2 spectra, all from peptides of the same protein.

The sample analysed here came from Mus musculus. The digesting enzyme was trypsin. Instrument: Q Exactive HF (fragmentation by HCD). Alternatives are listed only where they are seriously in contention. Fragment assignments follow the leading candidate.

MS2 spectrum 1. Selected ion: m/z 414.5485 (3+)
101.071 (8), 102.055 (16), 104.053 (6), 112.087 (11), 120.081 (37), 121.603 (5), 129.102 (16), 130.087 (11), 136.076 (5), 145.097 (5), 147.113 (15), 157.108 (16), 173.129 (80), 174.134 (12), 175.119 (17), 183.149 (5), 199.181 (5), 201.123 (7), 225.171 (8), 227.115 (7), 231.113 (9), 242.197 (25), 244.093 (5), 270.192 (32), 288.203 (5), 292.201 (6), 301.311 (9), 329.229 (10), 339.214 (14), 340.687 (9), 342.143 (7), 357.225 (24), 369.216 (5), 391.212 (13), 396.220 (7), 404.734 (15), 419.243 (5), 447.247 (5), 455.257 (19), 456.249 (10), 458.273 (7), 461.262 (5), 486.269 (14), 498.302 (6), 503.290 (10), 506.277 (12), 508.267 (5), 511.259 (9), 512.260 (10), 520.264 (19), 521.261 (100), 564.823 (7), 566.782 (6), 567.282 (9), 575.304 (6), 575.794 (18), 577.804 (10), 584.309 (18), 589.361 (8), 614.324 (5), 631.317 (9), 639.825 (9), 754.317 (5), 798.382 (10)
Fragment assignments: 175.12 (y1+ +R), 288.20 (y2+ +L), 419.24 (y3+ +M), 506.28 (y4+ +S), 798.38 (y6+ +YE), 521.26 (y8++ +SR), 577.80 (y9++ +L), 201.12 (b2+ +SL), 157.11 (y1-H2O+), 270.19 (y2-H2O+), 512.26 (y8-H2O++), 173.13 (a2+), 339.21 (internal-LSR-H2O), 357.23 (internal-LSR), 102.06 (E immonium), 104.05 (M immonium), 112.09 (R-NH3 immonium), 136.08 (Y immonium), 174.13 (a2+ 13C)
Potential peptides: {"SLSRYESMLR": "99%"}

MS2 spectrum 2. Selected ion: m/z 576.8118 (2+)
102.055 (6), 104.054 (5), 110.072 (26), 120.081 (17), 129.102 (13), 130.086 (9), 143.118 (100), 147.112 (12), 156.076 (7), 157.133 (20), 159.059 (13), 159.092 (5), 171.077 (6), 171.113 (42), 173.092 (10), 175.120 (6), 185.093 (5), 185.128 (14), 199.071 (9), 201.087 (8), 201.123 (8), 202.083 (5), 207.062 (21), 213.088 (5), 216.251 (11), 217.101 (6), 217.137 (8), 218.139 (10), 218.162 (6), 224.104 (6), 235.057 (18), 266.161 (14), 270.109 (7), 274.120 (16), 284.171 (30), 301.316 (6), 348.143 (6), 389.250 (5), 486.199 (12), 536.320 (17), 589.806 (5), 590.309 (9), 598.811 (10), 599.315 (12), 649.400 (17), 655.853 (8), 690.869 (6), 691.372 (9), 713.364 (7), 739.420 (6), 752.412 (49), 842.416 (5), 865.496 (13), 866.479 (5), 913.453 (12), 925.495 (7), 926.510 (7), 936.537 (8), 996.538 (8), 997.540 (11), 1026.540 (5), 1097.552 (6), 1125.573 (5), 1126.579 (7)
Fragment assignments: 175.12 (y1+ +R), 389.25 (y3+ +TL), 536.32 (y4+ +F), 649.40 (y5+ +L), 752.41 (y6+ +C), 865.50 (y7+ +L), 936.54 (y8+ +A), 199.07 (b2-H2O+), 270.11 (b3-H2O+), 486.20 (b5-H2O+), 102.06 (a1+), 120.08 (F immonium)
Potential peptides: {"ESALCLFTLR": "90%"}

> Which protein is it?
Plexin-A1 (Plxna1, P70206).